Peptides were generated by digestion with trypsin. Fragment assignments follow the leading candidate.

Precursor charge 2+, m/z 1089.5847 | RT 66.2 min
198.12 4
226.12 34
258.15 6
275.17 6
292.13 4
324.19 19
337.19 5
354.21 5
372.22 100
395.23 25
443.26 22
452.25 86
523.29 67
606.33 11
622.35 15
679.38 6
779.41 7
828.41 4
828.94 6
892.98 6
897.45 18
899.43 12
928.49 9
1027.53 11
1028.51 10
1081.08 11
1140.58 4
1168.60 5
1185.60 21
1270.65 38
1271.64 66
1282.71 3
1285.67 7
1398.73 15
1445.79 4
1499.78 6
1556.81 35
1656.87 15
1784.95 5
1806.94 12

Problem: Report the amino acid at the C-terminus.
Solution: K, that is, lysine.

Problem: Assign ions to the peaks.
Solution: internal PQ-CO 198.12; internal PQ 226.12; y2-NH3 258.15; y2 275.17; internal YQ 292.13; b3 324.19; y3-H2O 354.21; y3 372.22; b4 395.23; y4 443.26; b5 452.25; b6 523.29; y5 606.33; b7 622.35; b8 679.38; y7 897.45; precursor-NH3++ 1081.08; y10 1270.65; y11 1398.73; y12 1499.78; y13 1556.81; b17 1806.94

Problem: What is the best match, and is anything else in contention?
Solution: (pyro)-QIVAGAVGTKPYIYQYAPQK [confident]

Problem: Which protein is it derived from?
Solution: Survival factor 1 (SMACR_01812, A0A8S9A091), residues 333 to 352.

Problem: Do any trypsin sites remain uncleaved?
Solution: No site was missed.

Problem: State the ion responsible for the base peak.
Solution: m/z 372.22 represents y3, namely the last 3 residues (PQK), charge 1+.

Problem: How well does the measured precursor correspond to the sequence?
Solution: That is an error of +1.3 ppm, since the calculated m/z is 1089.5833.